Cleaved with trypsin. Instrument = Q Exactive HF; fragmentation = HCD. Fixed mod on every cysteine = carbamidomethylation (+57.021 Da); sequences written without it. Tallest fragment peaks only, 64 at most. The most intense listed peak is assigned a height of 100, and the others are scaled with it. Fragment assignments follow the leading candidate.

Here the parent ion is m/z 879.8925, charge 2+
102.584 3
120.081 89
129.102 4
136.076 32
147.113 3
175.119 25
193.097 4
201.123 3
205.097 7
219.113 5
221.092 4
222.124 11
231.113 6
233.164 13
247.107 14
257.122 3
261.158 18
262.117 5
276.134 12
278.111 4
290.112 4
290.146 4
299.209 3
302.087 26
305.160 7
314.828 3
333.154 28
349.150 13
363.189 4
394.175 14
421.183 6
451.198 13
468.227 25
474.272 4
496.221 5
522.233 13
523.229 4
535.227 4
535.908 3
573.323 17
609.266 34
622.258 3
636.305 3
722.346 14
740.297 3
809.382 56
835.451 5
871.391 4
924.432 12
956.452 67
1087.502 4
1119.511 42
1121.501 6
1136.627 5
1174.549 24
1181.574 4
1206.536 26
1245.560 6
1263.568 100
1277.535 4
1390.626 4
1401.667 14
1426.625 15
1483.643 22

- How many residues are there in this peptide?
  The peptide has 16 residues.

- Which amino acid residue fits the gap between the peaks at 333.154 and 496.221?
  The spacing of 163.067 matches tyrosine (Y), whose residue mass is 163.063.

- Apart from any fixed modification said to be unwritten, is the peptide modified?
  No modification to report.

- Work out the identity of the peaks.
    175.119 y1
  290.146 y2
  421.183 y3
  522.233 y4
  609.266 y5
  722.346 y6
  809.382 y7
  956.452 y8
  1119.511 y9
  1206.536 y10
  1263.568 y11
  1426.625 y12
  1483.643 y13
  276.134 b3
  333.154 b4
  496.221 b5
  1245.560 y11-H2O
  535.227 b6-H2O
  622.258 b7-H2O
  305.160 a4
  468.227 a5
  871.391 precursor-NH3^2+
  193.097 internal GY-CO
  201.123 internal SL
  205.097 internal FG
  219.113 internal AF
  221.092 internal GY
  278.111 internal GYG
  120.081 imm. F
  136.076 imm. Y

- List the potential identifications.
  #1 GAFGYGSYFSLSTMDR - 99%

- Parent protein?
  Proteasome subunit beta type-2-A (PBD1, O23714), residues 129 to 144; it is shared, with other genes numbering 2.

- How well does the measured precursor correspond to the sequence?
  The expected m/z is 879.8932, making the error -0.8 ppm.